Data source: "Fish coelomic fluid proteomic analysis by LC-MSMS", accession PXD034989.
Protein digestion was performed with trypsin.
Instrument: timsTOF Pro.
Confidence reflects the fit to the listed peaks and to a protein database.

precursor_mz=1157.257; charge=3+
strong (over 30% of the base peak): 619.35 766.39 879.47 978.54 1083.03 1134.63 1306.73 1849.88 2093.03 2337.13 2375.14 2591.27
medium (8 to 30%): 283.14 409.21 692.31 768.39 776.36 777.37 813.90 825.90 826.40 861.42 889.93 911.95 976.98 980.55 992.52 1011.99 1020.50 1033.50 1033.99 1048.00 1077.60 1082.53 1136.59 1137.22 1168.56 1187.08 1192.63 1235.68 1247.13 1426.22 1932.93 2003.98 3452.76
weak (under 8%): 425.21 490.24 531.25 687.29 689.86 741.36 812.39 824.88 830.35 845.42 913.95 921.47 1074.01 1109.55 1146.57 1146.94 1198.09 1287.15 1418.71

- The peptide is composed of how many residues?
  35 residues in total.

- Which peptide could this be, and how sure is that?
  VAVSEVAHQASLDVDEAGATAAAATGVVLM[+15.9949]PLSFR (prob. 99%)

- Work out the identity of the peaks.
  409.21 (y3) | 619.35 (y5) | 766.39 (y6) | 879.47 (y7) | 978.54 (y8) | 1077.60 (y9) | 1134.63 (y10) | 1235.68 (y11) | 1306.73 (y12) | 921.47 (b9) | 992.52 (b10) | 1192.63 (b12) | 825.90 (b16++) | 861.42 (b17++) | 889.93 (b18++) | 1849.88 (b19) | 2093.03 (b22) | 1082.53 (b23++) | 1168.56 (b25++) | 2591.27 (b28) | 1426.22 (b30++) | 1932.93 (b20-H2O) | 2003.98 (b21-H2O) | 1074.01 (b23-NH3++) | 1109.55 (b24-NH3++) | 2375.14 (b26-H2O) | 1287.15 (b28-H2O++) | 826.40 (b16++ isotope)

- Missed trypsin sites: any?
  None were missed.

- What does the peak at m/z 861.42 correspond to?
  At m/z 861.42: b17++, corresponding to the first 17 residues (VAVSEVAHQASLDVDEA), charge 2+.

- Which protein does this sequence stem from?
  Thyroxine-binding globulin (GSONMT00061635001, A0A060WX77, Oncorhynchus mykiss), residues 346 to 380 (other genes whose proteins hold it: 2).

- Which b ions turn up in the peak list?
  b9, b10, b12, b16, b17, b18, b19, b22, b23, b25, b28 and b30.